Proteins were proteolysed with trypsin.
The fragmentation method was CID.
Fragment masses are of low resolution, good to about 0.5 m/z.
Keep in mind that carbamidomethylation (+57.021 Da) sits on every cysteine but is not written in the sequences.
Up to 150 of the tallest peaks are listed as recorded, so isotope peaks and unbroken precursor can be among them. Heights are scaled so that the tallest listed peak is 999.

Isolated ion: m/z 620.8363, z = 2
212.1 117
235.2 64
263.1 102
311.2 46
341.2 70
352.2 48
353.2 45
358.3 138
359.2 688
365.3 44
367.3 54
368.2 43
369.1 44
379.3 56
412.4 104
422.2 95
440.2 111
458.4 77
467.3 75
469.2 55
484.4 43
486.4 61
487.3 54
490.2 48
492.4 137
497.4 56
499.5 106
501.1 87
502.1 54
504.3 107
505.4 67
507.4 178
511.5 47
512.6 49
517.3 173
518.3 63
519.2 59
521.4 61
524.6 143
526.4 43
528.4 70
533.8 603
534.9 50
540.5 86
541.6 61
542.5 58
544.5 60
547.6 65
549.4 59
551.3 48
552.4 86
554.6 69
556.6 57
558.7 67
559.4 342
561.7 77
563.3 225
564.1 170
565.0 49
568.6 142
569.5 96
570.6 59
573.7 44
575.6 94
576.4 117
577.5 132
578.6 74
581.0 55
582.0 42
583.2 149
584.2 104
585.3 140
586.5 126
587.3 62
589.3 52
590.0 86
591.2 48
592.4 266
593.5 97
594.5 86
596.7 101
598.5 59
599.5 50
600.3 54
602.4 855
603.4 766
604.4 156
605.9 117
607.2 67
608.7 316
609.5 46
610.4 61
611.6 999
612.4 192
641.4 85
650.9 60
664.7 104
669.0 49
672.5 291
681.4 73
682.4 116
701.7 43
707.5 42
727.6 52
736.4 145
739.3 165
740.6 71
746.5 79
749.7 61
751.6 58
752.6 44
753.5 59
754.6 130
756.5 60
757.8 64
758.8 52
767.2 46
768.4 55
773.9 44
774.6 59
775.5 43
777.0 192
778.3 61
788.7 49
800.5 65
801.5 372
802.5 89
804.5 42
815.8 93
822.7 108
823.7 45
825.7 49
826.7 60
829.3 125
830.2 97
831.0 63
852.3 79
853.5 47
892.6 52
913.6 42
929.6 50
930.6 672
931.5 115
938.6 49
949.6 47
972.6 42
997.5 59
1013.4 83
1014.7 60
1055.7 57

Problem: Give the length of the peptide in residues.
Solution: 10 residues in total.

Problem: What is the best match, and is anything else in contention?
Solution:
* SSK(+8)EELFNLR(+10): firm, 99%

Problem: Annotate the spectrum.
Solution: 412.4 y3, 559.4 y4, 672.5 y5, 801.5 y6, 930.6 y7, 533.8 y8^2, 577.5 y9^2, 311.2 b3, 440.2 b4, 682.4 b6, 829.3 b7, 422.2 b4-H2O, 551.3 b5-H2O, 611.6 prec-H2O^2, 802.5 y6 isotope, 931.5 y7 isotope

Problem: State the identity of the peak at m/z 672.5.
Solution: For m/z 672.5, the assignment is y5: the last 5 residues (LFNLR), charge 1+.

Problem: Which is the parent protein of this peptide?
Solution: Large ribosomal subunit protein uL29 (rpmC, P66172), residues 20 to 29.

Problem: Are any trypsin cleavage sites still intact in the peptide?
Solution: No missed sites.